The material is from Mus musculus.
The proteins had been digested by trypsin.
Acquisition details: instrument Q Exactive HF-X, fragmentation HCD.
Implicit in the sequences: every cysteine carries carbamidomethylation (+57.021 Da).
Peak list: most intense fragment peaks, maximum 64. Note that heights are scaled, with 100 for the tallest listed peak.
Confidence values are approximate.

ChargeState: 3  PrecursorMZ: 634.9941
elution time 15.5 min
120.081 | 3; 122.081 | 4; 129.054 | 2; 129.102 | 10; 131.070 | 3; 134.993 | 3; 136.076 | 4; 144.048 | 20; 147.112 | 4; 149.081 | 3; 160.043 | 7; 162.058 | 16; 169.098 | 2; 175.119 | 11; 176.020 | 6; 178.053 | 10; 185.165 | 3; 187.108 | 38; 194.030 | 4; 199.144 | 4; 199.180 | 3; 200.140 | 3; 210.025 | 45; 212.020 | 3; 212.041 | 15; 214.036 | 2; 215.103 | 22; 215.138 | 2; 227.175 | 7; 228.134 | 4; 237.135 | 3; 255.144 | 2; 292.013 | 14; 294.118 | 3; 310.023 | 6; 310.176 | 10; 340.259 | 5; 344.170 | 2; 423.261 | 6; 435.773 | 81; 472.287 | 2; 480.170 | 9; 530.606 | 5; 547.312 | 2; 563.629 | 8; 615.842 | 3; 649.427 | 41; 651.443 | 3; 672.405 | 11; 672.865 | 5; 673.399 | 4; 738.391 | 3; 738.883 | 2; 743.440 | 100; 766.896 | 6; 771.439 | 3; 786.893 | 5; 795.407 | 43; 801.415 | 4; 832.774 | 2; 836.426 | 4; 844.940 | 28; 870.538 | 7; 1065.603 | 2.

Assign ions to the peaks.
y1 = 175.119, a2 = 187.108, b2 = 215.103, y14^3 = 530.606, y9^2 = 547.312, y15^3 = 563.629, y10^2 = 615.842, y11^2 = 672.865, y12^2 = 738.391, y13^2 = 766.896, y14-NH3^2 = 786.893, y14^2 = 795.407, y15-NH3^2 = 836.426, y15^2 = 844.940

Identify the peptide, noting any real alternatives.
DVVGGMNHLRENGIVHR
Confidence: 0.99